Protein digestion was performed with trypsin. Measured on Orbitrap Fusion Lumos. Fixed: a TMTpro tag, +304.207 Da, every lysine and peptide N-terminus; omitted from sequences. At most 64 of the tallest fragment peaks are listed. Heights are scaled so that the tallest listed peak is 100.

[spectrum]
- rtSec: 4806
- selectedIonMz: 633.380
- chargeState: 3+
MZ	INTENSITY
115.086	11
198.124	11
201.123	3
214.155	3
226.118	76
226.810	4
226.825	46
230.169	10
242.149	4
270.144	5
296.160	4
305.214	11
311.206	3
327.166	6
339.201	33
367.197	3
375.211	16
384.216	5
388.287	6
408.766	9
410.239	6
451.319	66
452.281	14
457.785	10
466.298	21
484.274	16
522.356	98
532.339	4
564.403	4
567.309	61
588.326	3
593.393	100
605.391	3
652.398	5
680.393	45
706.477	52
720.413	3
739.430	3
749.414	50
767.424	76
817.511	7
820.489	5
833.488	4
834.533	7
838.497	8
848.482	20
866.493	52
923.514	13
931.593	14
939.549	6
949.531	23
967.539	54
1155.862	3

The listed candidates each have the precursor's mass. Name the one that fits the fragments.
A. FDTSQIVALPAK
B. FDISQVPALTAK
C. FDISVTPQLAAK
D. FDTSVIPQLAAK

Final answer: C, FDISVTPQLAAK.

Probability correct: 99%
Annotation:
y1 451.319
y2 522.356
y3 593.393
y4 706.477
y5 834.533
y6 931.593
y6++ 466.298
b1 452.281
b2 567.309
b3 680.393
b4 767.424
b5 866.493
b6 967.539
y5-NH3 817.511
y6-NH3++ 457.785
b4-H2O 749.414
b5-H2O 848.482
b6-H2O 949.531
a3 652.398
a4 739.430
a5 838.497
a6 939.549
int PQ-CO 198.124
int IS 201.123
int QL-CO 214.155
int PQ 226.118
int QL 242.149
int TPQ 327.166
int PQL 339.201
int PQLA 410.239
tag ion 305.214